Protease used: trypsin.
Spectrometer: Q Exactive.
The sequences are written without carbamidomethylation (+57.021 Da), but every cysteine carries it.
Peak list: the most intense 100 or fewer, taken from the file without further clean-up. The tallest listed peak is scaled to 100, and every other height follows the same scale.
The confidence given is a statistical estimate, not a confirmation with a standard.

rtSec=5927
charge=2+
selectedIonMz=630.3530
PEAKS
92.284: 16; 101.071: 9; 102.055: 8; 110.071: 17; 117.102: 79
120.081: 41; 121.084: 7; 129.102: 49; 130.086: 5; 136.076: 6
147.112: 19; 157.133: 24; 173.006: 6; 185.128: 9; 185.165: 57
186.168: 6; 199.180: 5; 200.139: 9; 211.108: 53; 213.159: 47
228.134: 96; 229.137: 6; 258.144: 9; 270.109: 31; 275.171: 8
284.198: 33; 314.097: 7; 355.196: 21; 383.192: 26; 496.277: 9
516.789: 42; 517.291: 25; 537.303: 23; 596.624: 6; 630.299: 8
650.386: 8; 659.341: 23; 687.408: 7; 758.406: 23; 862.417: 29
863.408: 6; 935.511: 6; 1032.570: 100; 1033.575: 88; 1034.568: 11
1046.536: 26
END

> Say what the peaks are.
147.112 is y1; 275.171 is y2; 537.303 is y4; 650.386 is y5; 935.511 is y8; 1032.570 is y9; 516.789 is y9 2+; 228.134 is b2; 129.102 is y1-H2O; 130.086 is y1-NH3; 258.144 is y2-NH3; 211.108 is b2-NH3; 200.139 is a2; 270.109 is internal PGD; 383.192 is internal PGDI; 496.277 is internal PGDII; 659.341 is internal PGDIIY; 101.071 is immonium Q; 136.076 is immonium Y; 229.137 is b2 isotope; 517.291 is y9 2+ isotope; 1033.575 is y9 isotope

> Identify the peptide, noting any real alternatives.
VQPGDIIYVQK, 99%